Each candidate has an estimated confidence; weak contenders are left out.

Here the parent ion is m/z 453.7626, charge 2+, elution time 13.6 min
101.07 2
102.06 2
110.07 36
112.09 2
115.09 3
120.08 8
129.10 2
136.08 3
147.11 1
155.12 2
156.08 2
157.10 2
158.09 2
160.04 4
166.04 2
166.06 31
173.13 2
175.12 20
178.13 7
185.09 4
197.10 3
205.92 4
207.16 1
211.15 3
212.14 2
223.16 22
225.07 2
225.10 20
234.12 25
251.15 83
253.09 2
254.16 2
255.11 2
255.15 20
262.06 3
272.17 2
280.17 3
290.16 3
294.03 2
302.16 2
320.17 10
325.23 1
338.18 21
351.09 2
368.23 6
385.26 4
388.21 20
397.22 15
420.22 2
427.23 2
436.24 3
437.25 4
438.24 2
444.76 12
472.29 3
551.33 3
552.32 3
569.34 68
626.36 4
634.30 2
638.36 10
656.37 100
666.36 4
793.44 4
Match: LHSPSPIR (prob. 0.99)
Modifications: none; Chemical formula: C40H67N13O11; Calculated mass: 905.5083 Da; Precursor mass error: +2.6 ppm; Intensity explained: 73%; Bond coverage: 6 of 7; From protein: BAG family molecular chaperone regulator 3 (BAG3, O95817); Residues: 287-294; Observed mass: 905.511 Da; Residues the ladder does not order: P6-I7
Peak assignments: 175.12 -> y1, 385.26 -> y3, 472.29 -> y4, 569.34 -> y5, 656.37 -> y6, 793.44 -> y7, 397.22 -> y7 2+, 251.15 -> b2, 338.18 -> b3, 158.09 -> y1-NH3, 368.23 -> y3-NH3, 551.33 -> y5-H2O, 552.32 -> y5-NH3, 638.36 -> y6-H2O, 388.21 -> y7-H2O 2+, 320.17 -> b3-H2O, 223.16 -> a2, 444.76 -> prec-H2O 2+, 157.10 -> internal-SP-CO, 185.09 -> internal-SP, 197.10 -> internal-HS-CO, 211.15 -> internal-PI, 225.10 -> internal-HS, 110.07 -> immonium H, 112.09 -> immonium R-NH3

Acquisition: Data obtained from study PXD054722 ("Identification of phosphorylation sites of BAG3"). Organism(s): Homo sapiens. The sample: strain: HEK293; material: cells; genotype: BAG3-FLAG + empty Myc vector; extract: anti-FLAG immunoprecipitate, BAG3 gel band, trypsin digest. Digestion protease: trypsin. Instrument used: Q Exactive. Fragmentation used: HCD.